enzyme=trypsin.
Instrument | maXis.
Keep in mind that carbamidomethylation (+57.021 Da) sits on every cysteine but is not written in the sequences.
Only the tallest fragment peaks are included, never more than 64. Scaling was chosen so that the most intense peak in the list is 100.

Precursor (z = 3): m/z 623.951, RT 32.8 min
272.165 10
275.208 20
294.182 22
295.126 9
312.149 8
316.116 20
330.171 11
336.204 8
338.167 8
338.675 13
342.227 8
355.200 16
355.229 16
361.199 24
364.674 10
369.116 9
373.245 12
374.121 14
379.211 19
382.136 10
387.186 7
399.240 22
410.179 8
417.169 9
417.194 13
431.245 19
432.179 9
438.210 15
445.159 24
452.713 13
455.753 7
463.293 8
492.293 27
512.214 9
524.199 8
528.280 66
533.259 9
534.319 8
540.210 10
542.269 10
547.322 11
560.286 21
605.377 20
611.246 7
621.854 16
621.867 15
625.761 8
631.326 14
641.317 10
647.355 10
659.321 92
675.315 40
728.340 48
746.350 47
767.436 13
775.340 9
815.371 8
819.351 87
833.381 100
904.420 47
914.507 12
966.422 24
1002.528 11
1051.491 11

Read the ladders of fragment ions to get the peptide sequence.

Taking the precursor at m/z 623.951 with its charge of 3+, we get a neutral mass of 1868.831 Da.

We read the y series from the C-terminus, starting from water plus a proton (19.018):
y2 294.182: +275.164 = a gap consistent with F + K
y3 431.245: +137.063 = H
y4 560.286: +129.041 = E
y5 675.315: +115.029 = D
y6 746.350: +71.035 = A
y7 833.381: +87.031 = S
y8 904.420: +71.039 = A
y9 1051.491: +147.071 = F
Going from the last y ion to the whole peptide (MH+): 818.35 = residues left unassigned

b ions read from the N-terminal end; the starting point is a proton (1.007):
b(n) 399.240: +398.233 = residues left unassigned
b(n) 528.280: +129.040 = E
b(n) 659.321: +131.041 = M
b(n) 819.351: +160.030 = C(+57.02)
b(n) 966.422: +147.071 = F

Combined: <398.233>EMCFASADEH<275.164>. These steps give only the mass of each gap.

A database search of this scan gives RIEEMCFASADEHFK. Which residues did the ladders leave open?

RIE accounts for the 398.233 gap (calc. 398.228).
FK accounts for the 275.164 gap (calc. 275.163).
Peptide mass: 1868.819 Da (calculated).

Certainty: firm
Marked peaks:
  294.182 y2
  316.116 internal-ADE
  364.674 y6-H2O²⁺
  382.136 internal-DEH
  399.240 b3
  410.179 b6²⁺
  417.194 y7²⁺
  431.245 y3
  452.713 y8²⁺
  528.280 b4
  542.269 y4-H2O
  560.286 y4
  631.326 a5
  641.317 b5-H2O
  659.321 b5
  675.315 y5
  728.340 y6-H2O
  746.350 y6
  815.371 y7-H2O
  819.351 b6
  833.381 y7
  904.420 y8
  966.422 b7
  1051.491 y9